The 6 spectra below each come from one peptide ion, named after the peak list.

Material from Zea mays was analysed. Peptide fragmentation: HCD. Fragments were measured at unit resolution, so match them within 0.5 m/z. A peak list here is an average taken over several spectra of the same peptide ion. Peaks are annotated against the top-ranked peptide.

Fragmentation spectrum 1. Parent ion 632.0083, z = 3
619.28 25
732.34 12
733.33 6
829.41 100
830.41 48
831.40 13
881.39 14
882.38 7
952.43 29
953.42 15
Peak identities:
829.41  y7
830.41  y7 isotope
952.43  b9
619.28  y5
953.42  b9 isotope
881.39  b8
732.34  y6
882.38  b8 isotope
733.33  y6 isotope
Hits:
#1 AVEILHAM[Oxidation]AIPIELSDR	0.90
PTMs: oxidation on M8; Elemental formula: C83H140N22O26S; Theoretical neutral mass: 1893.0030 Da; Backbone bonds with an ion: 5 of 16

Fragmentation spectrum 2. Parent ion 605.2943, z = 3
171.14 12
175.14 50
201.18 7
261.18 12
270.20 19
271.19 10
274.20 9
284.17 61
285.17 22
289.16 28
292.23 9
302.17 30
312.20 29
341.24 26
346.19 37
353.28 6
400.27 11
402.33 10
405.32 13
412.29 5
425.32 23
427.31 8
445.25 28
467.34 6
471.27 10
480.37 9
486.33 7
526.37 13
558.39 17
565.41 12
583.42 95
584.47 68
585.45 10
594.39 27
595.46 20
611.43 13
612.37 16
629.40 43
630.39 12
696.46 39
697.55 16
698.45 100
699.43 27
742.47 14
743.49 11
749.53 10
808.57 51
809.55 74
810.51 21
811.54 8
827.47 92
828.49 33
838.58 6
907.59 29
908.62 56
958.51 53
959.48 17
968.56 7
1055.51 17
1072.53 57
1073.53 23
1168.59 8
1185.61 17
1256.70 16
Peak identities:
698.45  y6
583.42  y5
827.47  y7
1072.53  y9
958.51  y8
175.14  y1
629.40  b6
346.19  b3
828.49  y7 isotope
312.20  y2
289.16  b2
445.25  b4
699.43  y6 isotope
1073.53  y9 isotope
425.32  y3
558.39  b5
1185.61  y10
959.48  y8 isotope
1055.51  y9-NH3
612.37  b6-NH3
1256.70  y11
742.47  b7
526.37  y4
611.43  b6-H2O
565.41  y5-H2O
261.18  a2
630.39  b6 isotope
292.23  y5 2+
427.31  b4-H2O
1168.59  y10-NH3
838.58  b8-H2O
Hits:
#1 C[Carbamidomethyl]QGVIALNMEDGTLHR	0.99
PTMs: carbamidomethylation on C1; Elemental formula: C74H124N24O25S2; Theoretical neutral mass: 1812.8611 Da; Backbone bonds with an ion: 14 of 15

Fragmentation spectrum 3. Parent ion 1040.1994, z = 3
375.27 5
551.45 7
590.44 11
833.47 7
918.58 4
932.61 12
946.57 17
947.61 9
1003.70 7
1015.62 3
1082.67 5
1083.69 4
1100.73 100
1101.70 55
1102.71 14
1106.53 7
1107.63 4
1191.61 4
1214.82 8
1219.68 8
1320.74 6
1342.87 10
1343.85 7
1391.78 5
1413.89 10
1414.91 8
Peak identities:
1100.73  y12
1101.70  y12 isotope
946.57  b8
932.61  y10
590.44  y6
1413.89  y15
1342.87  y14
947.61  b8 isotope
1219.68  b10
1414.91  y15 isotope
1343.85  y14 isotope
833.47  b7
1003.70  y11
1106.53  b9
1320.74  b11
1391.78  b12
1082.67  y12-H2O
375.27  y3
1107.63  b9 isotope
918.58  a8
1191.61  a10
Hits:
#1 EDVRDAFIC[Carbamidomethyl]LTANSLAELPAGSVVGSASLR	0.90
PTMs: carbamidomethylation on C9; Elemental formula: C133H220N38O46S; Theoretical neutral mass: 3117.5765 Da; Backbone bonds with an ion: 13 of 29

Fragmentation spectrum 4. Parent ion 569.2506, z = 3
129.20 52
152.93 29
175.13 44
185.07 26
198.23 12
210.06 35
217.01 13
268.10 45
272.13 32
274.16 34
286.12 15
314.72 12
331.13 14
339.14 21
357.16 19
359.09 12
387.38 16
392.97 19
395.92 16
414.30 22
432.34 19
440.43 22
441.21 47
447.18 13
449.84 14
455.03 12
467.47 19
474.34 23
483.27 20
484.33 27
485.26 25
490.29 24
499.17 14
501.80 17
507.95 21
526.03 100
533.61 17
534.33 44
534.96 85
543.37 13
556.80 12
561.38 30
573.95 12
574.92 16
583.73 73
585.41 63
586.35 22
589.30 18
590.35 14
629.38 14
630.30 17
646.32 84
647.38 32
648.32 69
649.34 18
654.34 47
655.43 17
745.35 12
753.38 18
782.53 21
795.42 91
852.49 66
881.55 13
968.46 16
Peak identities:
646.32  y8
175.13  y1
647.38  y8 isotope
782.53  y19 2+
589.30  y7
745.35  y9
Hits:
#1 AATAGASDDGGSVGGGGGGER	0.90
PTMs: none; Elemental formula: C64H104N24O31; Theoretical neutral mass: 1704.7299 Da; Backbone bonds with an ion: 5 of 20

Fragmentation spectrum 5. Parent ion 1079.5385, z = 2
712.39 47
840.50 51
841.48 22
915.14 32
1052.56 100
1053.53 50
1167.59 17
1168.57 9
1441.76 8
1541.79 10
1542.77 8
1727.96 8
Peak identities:
1052.56  y9
840.50  y7
1053.53  y9 isotope
712.39  y6
915.14  y16 2+
841.48  y7 isotope
1167.59  y10
1541.79  y13
1168.57  y10 isotope
1727.96  y15
1542.77  y13 isotope
Hits:
#1 DTITGETLC[Carbamidomethyl]DPDKPVVLER	0.90
PTMs: carbamidomethylation on C9; Elemental formula: C91H152N24O34S; Theoretical neutral mass: 2157.0623 Da; Backbone bonds with an ion: 7 of 18

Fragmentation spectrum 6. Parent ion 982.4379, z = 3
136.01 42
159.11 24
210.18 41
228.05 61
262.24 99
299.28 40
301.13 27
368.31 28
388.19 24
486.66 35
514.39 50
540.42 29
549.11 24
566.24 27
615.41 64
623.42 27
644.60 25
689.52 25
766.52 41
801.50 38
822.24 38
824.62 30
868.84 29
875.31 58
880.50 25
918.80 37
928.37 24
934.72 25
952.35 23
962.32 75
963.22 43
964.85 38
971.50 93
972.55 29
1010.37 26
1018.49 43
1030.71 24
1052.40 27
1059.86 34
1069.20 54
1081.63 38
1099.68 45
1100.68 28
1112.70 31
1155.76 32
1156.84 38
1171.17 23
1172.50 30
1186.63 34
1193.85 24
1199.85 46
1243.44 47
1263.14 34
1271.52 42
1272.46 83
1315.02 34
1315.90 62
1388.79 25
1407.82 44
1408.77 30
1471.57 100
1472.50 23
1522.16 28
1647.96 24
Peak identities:
262.24  y2
971.50  y8
962.32  y19 2+
615.41  y5
875.31  y17 2+
1069.20  y21 2+
514.39  y4
1243.44  y25 2+
1199.85  y24 2+
1099.68  y10
1018.49  y20 2+
1271.52  y26 2+
299.28  b4-H2O
801.50  y6
918.80  y18 2+
1315.02  y27 2+
1186.63  y11
1112.70  y22 2+
824.62  y16 2+
972.55  y8 isotope
1100.68  y10 isotope
880.50  b20 2+
644.60  y12 2+
1388.79  y13
1647.96  y16
952.35  b22 2+
Hits:
#1 ASSASGSSSSTISSTGSDTTSGAGLWTHDSR	0.99
PTMs: none; Elemental formula: C116H185N37O53; Theoretical neutral mass: 2944.2918 Da; Backbone bonds with an ion: 21 of 30